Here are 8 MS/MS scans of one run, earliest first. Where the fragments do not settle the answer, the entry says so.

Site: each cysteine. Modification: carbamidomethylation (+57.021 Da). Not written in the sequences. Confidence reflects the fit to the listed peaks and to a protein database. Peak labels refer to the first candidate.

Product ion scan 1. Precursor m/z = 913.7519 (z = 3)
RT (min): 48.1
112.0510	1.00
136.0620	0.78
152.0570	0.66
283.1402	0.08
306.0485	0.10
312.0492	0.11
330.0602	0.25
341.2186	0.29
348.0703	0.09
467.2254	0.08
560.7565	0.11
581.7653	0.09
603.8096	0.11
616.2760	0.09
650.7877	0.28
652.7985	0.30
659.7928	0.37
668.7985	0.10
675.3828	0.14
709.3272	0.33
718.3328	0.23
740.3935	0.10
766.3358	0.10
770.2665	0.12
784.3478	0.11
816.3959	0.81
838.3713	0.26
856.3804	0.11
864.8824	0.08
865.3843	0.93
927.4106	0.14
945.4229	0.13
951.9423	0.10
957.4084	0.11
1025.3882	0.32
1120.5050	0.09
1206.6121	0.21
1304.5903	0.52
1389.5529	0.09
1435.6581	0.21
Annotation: 838.3713 -> y8 | 1120.5050 -> y11 +PGQ | 560.7565 -> y11++ | 1304.5903 -> y13 +PS | 652.7985 -> y13++ | 581.7653 -> b13++ | 668.7985 -> b15++ +SS | 1435.6581 -> b16 +V | 718.3328 -> b16++ | 740.3935 -> y8-H3PO4 | 1206.6121 -> y13-H3PO4 | 603.8096 -> y13-H3PO4++ | 616.2760 -> b14-H2O++ | 659.7928 -> b15-H2O++ | 709.3272 -> b16-H2O++ | 283.1402 -> int. PGQ | 467.2254 -> int. PSPGQ
Rank 1: GSHVHSGPTSAGSSSVPSPGQPGS[+79.9663]PSVSK, probability 20% or GSHVHSGPTSAGSSSVPSPGQPGSPS[+79.9663]VSK, probability 20% or GSHVHSGPTSAGSSSVPSPGQPGSPSVS[+79.9663]K, probability 20%
Positional isomers that this scan does not fully resolve.

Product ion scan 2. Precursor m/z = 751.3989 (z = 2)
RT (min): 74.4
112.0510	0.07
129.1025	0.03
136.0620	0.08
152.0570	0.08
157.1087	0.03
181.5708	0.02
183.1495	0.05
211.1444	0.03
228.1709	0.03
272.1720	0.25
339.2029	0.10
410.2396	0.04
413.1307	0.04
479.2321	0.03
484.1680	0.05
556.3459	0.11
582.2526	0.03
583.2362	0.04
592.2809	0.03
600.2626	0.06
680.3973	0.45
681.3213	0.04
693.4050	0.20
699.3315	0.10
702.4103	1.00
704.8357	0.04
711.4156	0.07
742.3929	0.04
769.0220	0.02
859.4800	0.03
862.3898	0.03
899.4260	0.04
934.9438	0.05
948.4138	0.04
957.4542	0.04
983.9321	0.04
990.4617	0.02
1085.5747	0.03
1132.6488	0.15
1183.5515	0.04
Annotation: 272.1720 -> y2 +PR | 157.1087 -> y1-H2O | 1132.6488 -> b11-H3PO4 | 702.4103 -> precursor-H3PO4++ | 742.3929 -> precursor-H2O++
Rank 1: RPPVVVNLSTS[+79.9663]PR, probability 50% or RPPVVVNLS[+79.9663]TSPR, probability 5%
Positional isomers that this scan does not fully resolve.

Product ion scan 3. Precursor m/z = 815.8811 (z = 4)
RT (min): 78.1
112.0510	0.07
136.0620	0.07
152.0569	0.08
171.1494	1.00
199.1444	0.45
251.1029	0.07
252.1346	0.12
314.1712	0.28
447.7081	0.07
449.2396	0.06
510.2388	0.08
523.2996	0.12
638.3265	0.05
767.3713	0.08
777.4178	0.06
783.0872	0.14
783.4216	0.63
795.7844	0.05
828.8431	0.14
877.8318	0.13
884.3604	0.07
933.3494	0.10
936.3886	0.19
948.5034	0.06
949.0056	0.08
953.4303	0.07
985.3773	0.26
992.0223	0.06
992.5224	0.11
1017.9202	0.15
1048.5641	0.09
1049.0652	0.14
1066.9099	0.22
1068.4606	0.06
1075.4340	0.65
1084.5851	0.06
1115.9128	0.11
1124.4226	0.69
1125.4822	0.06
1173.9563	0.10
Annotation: 447.7081 -> y8++
Rank 1: KASVVDPSTESSPAPQEGSEQPASPAS[+79.9663]PLSSR, probability 20% or KASVVDPSTESS[+79.9663]PAPQEGSEQPASPASPLSSR, probability 10% or KASVVDPSTESSPAPQEGSEQPAS[+79.9663]PASPLSSR, probability 5% or KAS[+79.9663]VVDPSTESSPAPQEGSEQPASPASPLSSR, probability 5%
Positional isomers that this scan does not fully resolve.

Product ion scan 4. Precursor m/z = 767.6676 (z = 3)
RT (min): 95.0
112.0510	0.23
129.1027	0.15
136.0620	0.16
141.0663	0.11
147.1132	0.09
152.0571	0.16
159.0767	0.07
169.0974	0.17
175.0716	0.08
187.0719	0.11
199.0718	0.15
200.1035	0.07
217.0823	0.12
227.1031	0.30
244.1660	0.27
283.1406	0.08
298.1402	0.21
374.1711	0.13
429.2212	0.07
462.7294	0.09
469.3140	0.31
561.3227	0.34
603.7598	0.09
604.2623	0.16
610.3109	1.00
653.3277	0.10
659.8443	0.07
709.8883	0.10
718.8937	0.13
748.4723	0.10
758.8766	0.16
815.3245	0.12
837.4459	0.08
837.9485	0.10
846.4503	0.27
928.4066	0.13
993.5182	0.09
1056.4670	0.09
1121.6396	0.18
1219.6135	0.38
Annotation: 147.1132 -> y1 +K | 815.3245 -> y6 | 928.4066 -> y7 +L | 1056.4670 -> y8 +Q | 175.0716 -> b2 +SS | 129.1027 -> y1-H2O
Rank 1: SSSS[+79.9663]PQHLNVQQLEDM[+15.9949]YNK, probability 70% or SSS[+79.9663]SPQHLNVQQLEDM[+15.9949]YNK, probability 15%
Positional isomers that this scan does not fully resolve.
Species: Homo sapiens

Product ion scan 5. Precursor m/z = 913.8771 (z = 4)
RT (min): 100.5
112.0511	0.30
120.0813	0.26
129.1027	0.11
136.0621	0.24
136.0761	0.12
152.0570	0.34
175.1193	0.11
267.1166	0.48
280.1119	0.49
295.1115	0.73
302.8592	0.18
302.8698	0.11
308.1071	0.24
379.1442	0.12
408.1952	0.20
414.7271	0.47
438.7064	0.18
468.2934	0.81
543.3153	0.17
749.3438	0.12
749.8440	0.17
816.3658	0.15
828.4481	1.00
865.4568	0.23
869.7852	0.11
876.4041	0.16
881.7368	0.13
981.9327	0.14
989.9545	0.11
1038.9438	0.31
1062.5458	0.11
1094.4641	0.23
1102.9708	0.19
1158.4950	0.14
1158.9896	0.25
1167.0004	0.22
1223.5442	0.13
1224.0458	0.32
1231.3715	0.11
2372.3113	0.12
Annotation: 543.3153 -> y5 | 828.4481 -> y8 +PST | 414.7271 -> y8++ | 1062.5458 -> y10 +SF | 308.1071 -> b2 +CF | 379.1442 -> b3 +A | 129.1027 -> y1-H2O | 280.1119 -> a2 | 120.0813 -> imm. F
Rank 1: CFADS[+79.9663]LEQTNHEKDSESSNDDTSFPSTPEGIK, probability 15% or CFADSLEQTNHEKDS[+79.9663]ESSNDDTSFPSTPEGIK, probability 10% or CFADSLEQTNHEKDSES[+79.9663]SNDDTSFPSTPEGIK, probability 10% or CFADSLEQTNHEKDSESS[+79.9663]NDDTSFPSTPEGIK, probability 10%
Positional isomers that this scan does not fully resolve.

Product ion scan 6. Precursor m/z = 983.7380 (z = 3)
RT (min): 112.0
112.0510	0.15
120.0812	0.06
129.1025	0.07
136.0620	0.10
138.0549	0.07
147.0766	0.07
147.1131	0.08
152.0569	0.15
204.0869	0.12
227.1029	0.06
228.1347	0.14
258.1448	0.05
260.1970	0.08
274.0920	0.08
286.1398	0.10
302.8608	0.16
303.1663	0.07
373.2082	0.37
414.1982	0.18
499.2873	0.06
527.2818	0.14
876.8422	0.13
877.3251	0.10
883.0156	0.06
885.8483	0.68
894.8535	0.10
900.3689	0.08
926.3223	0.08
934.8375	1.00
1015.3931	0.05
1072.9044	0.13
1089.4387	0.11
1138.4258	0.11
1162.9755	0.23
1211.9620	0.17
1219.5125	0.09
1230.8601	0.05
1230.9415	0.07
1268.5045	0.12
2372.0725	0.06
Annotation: 147.1131 -> y1 +K | 373.2082 -> y3 +PE | 900.3689 -> y15++ | 1015.3931 -> y17++ +DD | 1072.9044 -> y18++ +D | 1138.4258 -> y19++ +M | 1211.9620 -> y20++ +F | 1268.5045 -> y21++ +L | 286.1398 -> b3 +ADV | 414.1982 -> b4 +Q | 527.2818 -> b5 +L | 129.1025 -> y1-H2O | 1089.4387 -> y19-H3PO4++ | 1162.9755 -> y20-H3PO4++ | 258.1448 -> a3 | 499.2873 -> a5 | 120.0812 -> imm. F
Rank 1: ADVQLFMDDDSYSHHS[+79.9663]GLEYADPEK, probability 60% or ADVQLFMDDDSYS[+79.9663]HHSGLEYADPEK, probability 25%
Positional isomers that this scan does not fully resolve.
Species: Homo sapiens

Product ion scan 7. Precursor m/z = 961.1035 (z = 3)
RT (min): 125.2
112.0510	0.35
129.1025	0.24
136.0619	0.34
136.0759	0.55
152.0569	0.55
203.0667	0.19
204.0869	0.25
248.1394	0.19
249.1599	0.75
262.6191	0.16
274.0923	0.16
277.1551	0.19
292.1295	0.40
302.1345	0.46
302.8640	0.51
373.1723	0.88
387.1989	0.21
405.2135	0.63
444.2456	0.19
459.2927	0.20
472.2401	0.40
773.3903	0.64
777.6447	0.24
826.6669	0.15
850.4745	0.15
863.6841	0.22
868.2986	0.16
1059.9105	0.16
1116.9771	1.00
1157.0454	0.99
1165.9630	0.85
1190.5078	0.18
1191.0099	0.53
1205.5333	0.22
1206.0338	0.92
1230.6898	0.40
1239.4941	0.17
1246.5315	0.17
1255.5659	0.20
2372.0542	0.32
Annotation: 773.3903 -> y9 | 387.1989 -> y9++ | 1205.5333 -> y23++ | 203.0667 -> b2 +SD | 302.1345 -> b3 +V | 373.1723 -> b4 +A | 472.2401 -> b5 +V | 444.2456 -> a5 | 136.0759 -> imm. Y
Rank 1: SDVAVPLTLHGYSDLDS[+79.9663]EEPGTGGAASR, probability 25% or SDVAVPLTLHGY[+79.9663]SDLDSEEPGTGGAASR, probability 20% or SDVAVPLTLHGYS[+79.9663]DLDSEEPGTGGAASR, probability 10% or SDVAVPLT[+79.9663]LHGYSDLDSEEPGTGGAASR, probability 5%
Positional isomers that this scan does not fully resolve.

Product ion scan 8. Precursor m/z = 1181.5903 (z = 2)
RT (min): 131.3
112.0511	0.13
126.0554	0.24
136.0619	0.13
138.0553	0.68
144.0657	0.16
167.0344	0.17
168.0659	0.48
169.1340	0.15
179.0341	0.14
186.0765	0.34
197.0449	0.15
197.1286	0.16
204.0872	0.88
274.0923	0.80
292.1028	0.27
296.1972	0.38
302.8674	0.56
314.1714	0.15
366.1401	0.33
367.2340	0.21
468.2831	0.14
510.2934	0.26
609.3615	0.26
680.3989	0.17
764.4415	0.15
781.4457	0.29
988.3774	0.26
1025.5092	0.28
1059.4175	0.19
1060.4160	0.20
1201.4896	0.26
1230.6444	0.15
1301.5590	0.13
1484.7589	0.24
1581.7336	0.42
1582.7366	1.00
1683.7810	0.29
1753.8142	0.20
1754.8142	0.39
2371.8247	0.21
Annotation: 988.3774 -> y9 | 1059.4175 -> y10 +A | 1201.4896 -> y12 +AA | 1581.7336 -> y16 | 1753.8142 -> y18 +AT | 314.1714 -> b3 +LAE | 510.2934 -> b5 +PV | 609.3615 -> b6 +V | 680.3989 -> b7 +A | 781.4457 -> b8 +T | 296.1972 -> int. PVV | 367.2340 -> int. PVVA | 468.2831 -> int. PVVAT | 1060.4160 -> y10 M+1 | 1754.8142 -> y18 M+1
Rank 1: LAEPVVATPALVAAAPTSPDHS[+79.9663]PA, probability 65% or LAEPVVATPALVAAAPTS[+79.9663]PDHSPA, probability 20%
Positional isomers that this scan does not fully resolve.
Species: Homo sapiens

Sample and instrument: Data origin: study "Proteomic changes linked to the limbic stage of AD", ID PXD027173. In terms of species, the sample is from Homo sapiens. Sample conditions: material: brain tissue, entorhinal cortex; clinical group: Alzheimer's disease (Braak stage III-IV); extract: Fe(III)-IMAC phosphopeptide enrichment. The sample was digested using trypsin. These are HCD spectra acquired on Q Exactive HF.